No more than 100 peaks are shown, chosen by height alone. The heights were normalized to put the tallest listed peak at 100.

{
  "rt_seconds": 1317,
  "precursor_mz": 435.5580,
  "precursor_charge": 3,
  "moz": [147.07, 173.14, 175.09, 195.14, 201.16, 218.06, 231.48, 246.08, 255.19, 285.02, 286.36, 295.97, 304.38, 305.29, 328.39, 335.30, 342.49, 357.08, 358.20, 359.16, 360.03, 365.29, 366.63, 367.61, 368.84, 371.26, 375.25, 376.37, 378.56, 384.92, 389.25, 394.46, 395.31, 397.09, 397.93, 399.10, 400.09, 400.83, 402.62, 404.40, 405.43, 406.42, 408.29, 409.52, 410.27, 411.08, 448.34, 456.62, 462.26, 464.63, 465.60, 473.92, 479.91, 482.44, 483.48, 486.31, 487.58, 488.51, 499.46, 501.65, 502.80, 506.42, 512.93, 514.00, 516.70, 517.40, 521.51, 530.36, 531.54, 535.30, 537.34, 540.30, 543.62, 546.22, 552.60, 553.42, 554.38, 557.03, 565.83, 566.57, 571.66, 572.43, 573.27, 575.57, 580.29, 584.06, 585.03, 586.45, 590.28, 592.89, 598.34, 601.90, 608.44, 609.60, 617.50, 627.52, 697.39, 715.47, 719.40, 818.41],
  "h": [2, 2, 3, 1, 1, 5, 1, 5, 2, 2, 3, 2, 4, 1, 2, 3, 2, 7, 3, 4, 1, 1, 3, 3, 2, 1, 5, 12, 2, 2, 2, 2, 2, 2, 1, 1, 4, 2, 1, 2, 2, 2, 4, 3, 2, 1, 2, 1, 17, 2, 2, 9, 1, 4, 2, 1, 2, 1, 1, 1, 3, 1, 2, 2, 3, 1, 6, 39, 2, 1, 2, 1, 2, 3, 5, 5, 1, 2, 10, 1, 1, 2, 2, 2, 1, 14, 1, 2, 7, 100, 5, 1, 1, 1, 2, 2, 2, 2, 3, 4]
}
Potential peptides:
- C[Propionamide]AIKVEQSAER, favoured
Explained peaks: 175.09: y1 | 218.06: a2 | 246.08: b2 | 359.16: b3 | 360.03: b3 isotope | 375.25: y3 | 462.26: y4 | 473.92: y8^2 | 530.36: y9^2 | 565.83: y10^2 or b10^2 | 586.45: b5 | 590.28: y5 | 719.40: y6 | 818.41: y7

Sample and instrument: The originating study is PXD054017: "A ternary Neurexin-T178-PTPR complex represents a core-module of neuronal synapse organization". The study covers Mus musculus and Rattus norvegicus. Sample details: material: brain membrane fraction; genotype: NRX3 knockout; treatment: affinity purification with anti-NRX3; method: Orbitrap Elite, CID top10. Digestion was done with trypsin. Ion dissociation was performed by CID. MS2 resolution: low (0.5 m/z tolerance).